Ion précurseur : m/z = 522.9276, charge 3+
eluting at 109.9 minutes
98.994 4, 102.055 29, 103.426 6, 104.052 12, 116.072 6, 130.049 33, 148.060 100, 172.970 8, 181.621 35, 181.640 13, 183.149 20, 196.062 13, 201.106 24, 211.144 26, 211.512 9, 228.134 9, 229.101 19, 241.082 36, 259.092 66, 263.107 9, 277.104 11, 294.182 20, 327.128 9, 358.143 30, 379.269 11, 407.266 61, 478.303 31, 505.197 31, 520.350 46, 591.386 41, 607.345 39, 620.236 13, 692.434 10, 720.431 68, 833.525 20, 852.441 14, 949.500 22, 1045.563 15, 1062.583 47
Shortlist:
1. IPPVLAELNDPMEE (confidence 0.99)
Monoisotopic mass: 1565.7647 Da
Mass error: -2.4 ppm
Share of listed intensity explained: 80%
Bond coverage: 8 of 13
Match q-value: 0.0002
Observed mass: 1565.761 Da
Specificity: one end was not made by the enzyme
Marked peaks: 148.060 y1 | 277.104 y2 | 505.197 y4 | 211.144 b2 | 407.266 b4 | 520.350 b5 | 591.386 b6 | 720.431 b7 | 1062.583 b10 | 130.049 y1-H2O | 259.092 y2-H2O | 1045.563 b10-NH3 | 183.149 a2 | 379.269 a4 | 692.434 a7 | 201.106 int(PM-CO) | 228.134 int(LN) | 229.101 int(PM) | 294.182 int(PPV) | 327.128 int(NDP) | 358.143 int(PME) | 478.303 int(PPVLA) | 607.345 int(PPVLAE) | 102.055 Imm-E | 104.052 Imm-M

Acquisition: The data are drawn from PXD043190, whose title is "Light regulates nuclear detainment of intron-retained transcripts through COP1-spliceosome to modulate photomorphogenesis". The analysed material came from Arabidopsis thaliana. The sample: genotype: DCS2 overexpression (YFP tag); treatment: immunoprecipitation bait DCS2 (YFP tag). Proteins were subjected to digestion with trypsin. MS instrument: Orbitrap Fusion | fragmentation: HCD.